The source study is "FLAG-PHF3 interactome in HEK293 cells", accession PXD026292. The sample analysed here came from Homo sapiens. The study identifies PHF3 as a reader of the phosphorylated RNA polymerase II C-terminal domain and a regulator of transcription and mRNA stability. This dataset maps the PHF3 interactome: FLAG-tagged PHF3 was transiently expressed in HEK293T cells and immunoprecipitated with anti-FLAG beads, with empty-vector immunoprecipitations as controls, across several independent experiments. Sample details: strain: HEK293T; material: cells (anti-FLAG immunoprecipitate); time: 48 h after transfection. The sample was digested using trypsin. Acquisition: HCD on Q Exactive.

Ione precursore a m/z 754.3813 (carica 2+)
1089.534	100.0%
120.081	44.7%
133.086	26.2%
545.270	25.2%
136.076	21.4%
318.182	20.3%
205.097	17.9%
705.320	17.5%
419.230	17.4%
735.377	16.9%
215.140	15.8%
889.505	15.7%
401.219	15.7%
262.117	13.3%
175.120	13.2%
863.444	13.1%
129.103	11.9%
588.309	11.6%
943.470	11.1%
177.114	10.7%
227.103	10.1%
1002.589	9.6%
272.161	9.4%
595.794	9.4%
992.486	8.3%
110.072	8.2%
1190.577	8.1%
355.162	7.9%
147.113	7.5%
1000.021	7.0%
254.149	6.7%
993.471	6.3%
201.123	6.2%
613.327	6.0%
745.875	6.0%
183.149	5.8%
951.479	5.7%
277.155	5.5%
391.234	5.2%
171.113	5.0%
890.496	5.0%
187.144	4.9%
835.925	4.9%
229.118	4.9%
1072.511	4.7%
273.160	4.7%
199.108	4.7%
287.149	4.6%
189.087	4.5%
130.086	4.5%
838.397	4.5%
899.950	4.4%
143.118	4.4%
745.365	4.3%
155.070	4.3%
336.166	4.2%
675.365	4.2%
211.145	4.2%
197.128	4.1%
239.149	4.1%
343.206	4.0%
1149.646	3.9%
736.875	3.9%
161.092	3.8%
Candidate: FGLTPEQFGENLR
Conf.: confident, 99%
Molecular formula: C68H102N18O21
Theoretical neutral mass: 1506.7467 Da
Precursor error: +0.9 ppm
Share of listed intensity explained: 60%
Bond coverage: 8 of 12
Protein match: Transcription elongation factor SPT6 (SUPT6H, Q7KZ85)
Position in protein: 539-551
Order not fixed by the main ion series: F1-G2, G9-L12
Peak identities: 175.120 y(1), 588.309 y(5), 735.377 y(6), 863.444 y(7), 992.486 y(8), 1089.534 y(9), 545.270 y(9)++, 1190.577 y(10), 595.794 y(10)++, 205.097 b(2), 318.182 b(3), 419.230 b(4), 1072.511 y(9)-NH3, 401.219 b(4)-H2O, 391.234 a(4), 745.365 precursor-H2O++, 745.875 precursor-NH3++, 143.118 int(GL-CO), 171.113 int(GL), 187.144 int(LT-CO), 197.128 int(LT-H2O), 199.108 int(TP), 215.140 int(LT), 227.103 int(PE), 254.149 int(GLT-H2O), 272.161 int(GLT), 355.162 int(PEQ), 120.081 immonium F
Probably mixed in: STGNFLTLTQAIDK (2+, m/z 754.90): 147.113 y(1), 189.087 b(2), 675.365 y(6), 889.505 y(8), 1002.589 y(9), 1149.646 y(10)